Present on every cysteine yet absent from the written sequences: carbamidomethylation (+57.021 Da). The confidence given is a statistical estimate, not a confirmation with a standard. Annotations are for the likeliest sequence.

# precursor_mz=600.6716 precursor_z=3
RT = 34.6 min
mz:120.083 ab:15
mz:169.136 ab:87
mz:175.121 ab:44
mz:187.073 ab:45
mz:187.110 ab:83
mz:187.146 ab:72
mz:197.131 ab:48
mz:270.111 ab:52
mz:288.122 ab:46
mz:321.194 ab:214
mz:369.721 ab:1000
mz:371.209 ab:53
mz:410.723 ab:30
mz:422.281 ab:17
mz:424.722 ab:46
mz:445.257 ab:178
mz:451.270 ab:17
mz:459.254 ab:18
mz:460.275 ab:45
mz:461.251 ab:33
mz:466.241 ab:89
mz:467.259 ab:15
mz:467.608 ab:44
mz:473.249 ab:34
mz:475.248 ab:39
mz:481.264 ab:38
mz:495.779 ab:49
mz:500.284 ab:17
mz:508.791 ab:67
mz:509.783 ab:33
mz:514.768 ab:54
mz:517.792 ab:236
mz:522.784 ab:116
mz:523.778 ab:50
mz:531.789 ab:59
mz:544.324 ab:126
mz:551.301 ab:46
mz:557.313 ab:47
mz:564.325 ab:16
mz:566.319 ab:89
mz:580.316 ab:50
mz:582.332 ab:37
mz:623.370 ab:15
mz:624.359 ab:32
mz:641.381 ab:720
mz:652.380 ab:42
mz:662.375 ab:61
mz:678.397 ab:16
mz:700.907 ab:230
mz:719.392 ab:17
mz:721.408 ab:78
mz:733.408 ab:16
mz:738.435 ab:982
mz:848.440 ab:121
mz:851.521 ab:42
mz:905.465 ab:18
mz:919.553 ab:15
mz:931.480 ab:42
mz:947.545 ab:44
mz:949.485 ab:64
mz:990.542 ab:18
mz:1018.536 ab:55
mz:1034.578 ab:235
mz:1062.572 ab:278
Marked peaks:
175.121,y1
445.257,y4
544.324,y5
641.381,y6
321.194,y6++
738.435,y7
369.721,y7++
851.521,y8
678.397,b12++
371.209,y3-NH3
624.359,y6-NH3
721.408,y7-NH3
197.131,b2-H2O
187.146,a2
187.073,int. GE
270.111,int. GET-H2O
288.122,int. GET
564.325,int. PPVGVN
Peptide call: TLRYKGETLPPVGVNR
Conf.: 90%
Modified residues: none
Elemental formula: C80H134N24O23
Calculated mass: 1799.0054 Da
Error: -6.9 ppm
Share of listed intensity explained: 57%
Bonds covered: 6 of 15
Protein match: Acyl-coenzyme A thioesterase 1 (ACOT1, Q86TX2)
Residues: 264-279
Species: Homo sapiens
Observed mass: 1798.993 Da

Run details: Species sampled: Homo sapiens. Fragmentation by HCD.